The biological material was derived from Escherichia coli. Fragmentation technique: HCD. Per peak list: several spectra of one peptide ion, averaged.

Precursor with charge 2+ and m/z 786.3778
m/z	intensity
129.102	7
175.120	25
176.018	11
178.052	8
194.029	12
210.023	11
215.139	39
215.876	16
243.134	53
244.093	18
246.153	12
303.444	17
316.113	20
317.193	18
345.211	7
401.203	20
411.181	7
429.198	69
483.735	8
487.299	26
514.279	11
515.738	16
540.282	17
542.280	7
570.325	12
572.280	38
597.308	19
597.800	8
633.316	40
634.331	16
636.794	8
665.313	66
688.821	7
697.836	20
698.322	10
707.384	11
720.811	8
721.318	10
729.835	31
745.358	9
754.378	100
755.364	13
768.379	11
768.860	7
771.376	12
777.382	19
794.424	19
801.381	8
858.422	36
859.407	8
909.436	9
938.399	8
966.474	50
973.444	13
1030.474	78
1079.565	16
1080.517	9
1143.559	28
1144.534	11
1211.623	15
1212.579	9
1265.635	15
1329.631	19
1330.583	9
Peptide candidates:
  IEGEIGDSHM[Oxidation]GLAAR (prob. 0.99)
Modified residues: oxidation on M10
Theoretical neutral mass: 1570.7410 Da
Backbone bonds with an ion: 13 of 14
Source protein: Protein RecA (recA, P0A7G6)
Position in protein: 156-170
Protein's organism: Escherichia coli
Residues the ladder does not order: G11-L12
Assigned peaks: 175.120 (y1) | 215.139 (a2) | 243.134 (b2) | 246.153 (y2) | 316.113 (int(EGE)) | 317.193 (y3) | 401.203 (a4) | 411.181 (b4-H2O) | 429.198 (b4) | 483.735 (y10-CH4SO^2) | 487.299 (y5) | 514.279 (a5) | 515.738 (y10^2) | 540.282 (y11-CH4SO^2) | 542.280 (b5) | 572.280 (y11^2) | 633.316 (y13-CH4SO^2) | 634.331 (y6) | 636.794 (y12^2) | 665.313 (y13^2) | 697.836 (y14-CH4SO^2) | 707.384 (y7-CH4SO) | 721.318 (y14-NH3^2) | 729.835 (y14^2) | 754.378 (y7-NH3) | 771.376 (y7) | 777.382 (p-H2O^2) | 794.424 (y8-CH4SO) | 858.422 (y8) | 966.474 (y10-CH4SO) | 973.444 (y9) | 1030.474 (y10) | 1079.565 (y11-CH4SO) | 1143.559 (y11) | 1265.635 (y13-CH4SO) | 1329.631 (y13)